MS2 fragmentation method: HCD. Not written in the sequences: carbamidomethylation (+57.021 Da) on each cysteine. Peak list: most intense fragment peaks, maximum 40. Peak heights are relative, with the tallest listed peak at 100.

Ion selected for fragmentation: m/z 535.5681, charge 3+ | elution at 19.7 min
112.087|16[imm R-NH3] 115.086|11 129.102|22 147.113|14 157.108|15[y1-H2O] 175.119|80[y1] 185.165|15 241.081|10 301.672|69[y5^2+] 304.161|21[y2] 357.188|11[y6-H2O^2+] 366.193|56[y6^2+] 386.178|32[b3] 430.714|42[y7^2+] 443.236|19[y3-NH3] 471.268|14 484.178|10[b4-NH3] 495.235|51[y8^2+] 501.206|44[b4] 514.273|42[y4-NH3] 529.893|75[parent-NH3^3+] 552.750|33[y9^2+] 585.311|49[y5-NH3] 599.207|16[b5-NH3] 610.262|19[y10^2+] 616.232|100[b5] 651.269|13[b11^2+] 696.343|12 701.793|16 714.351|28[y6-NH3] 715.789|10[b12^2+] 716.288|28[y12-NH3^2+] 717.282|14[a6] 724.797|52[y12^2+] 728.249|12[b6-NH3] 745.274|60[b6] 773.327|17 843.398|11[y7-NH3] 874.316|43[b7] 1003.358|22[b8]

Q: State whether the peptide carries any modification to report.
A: None.

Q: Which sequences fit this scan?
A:
#1 RNDDDEEEAARER (confidence 99%)

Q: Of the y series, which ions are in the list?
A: y1, y2, y5, y6, y7, y8, y9, y10 and y12.